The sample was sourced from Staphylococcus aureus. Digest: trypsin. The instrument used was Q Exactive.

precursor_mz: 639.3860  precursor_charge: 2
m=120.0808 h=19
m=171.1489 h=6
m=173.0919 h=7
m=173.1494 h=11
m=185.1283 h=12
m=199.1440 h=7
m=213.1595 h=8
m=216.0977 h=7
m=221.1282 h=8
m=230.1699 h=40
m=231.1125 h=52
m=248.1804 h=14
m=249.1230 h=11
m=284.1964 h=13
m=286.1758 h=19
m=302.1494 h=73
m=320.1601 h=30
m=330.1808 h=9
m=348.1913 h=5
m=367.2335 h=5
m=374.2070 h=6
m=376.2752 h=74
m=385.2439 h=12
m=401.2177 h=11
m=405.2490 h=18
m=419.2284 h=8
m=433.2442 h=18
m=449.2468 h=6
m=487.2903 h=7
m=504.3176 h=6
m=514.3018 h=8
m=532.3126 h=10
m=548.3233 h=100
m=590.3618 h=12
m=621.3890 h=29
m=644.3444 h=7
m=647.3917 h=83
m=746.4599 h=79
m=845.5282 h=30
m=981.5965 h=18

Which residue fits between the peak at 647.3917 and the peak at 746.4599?
The residue matching the gap of 99.0682 is valine (V), residue mass 99.0684.

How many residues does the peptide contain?
Length: 10 residues.

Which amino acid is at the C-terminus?
Lysine (K)

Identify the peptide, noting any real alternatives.
FTALVVVGDK[TMT6plex]
Posterior probability: 0.99

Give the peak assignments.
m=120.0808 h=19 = F immonium
m=171.1489 h=6 = int(VV-CO)
m=173.0919 h=7 = int(TA)
m=173.1494 h=11 = ?
m=185.1283 h=12 = int(AL)
m=199.1440 h=7 = int(VV)
m=213.1595 h=8 = int(LV)
m=216.0977 h=7 = ?
m=221.1282 h=8 = a2+
m=230.1699 h=40 = tag ion
m=231.1125 h=52 = b2-H2O+
m=248.1804 h=14 = ?
m=249.1230 h=11 = b2+
m=284.1964 h=13 = int(ALV)
m=286.1758 h=19 = int(TAL)
m=302.1494 h=73 = b3-H2O+
m=320.1601 h=30 = b3+
m=330.1808 h=9 = ?
m=348.1913 h=5 = ?
m=367.2335 h=5 = ?
m=374.2070 h=6 = ?
m=376.2752 h=74 = y1+
m=385.2439 h=12 = int(TALV)
m=401.2177 h=11 = ?
m=405.2490 h=18 = a4+
m=419.2284 h=8 = ?
m=433.2442 h=18 = b4+
m=449.2468 h=6 = ?
m=487.2903 h=7 = ?
m=504.3176 h=6 = a5+
m=514.3018 h=8 = b5-H2O+
m=532.3126 h=10 = b5+
m=548.3233 h=100 = y3+
m=590.3618 h=12 = ?
m=621.3890 h=29 = ?
m=644.3444 h=7 = ?
m=647.3917 h=83 = y4+
m=746.4599 h=79 = y5+
m=845.5282 h=30 = y6+
m=981.5965 h=18 = ?

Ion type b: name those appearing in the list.
b2, b3, b4 and b5.

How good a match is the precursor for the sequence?
That is an error of -1.5 ppm, since the calculated m/z is 639.3870.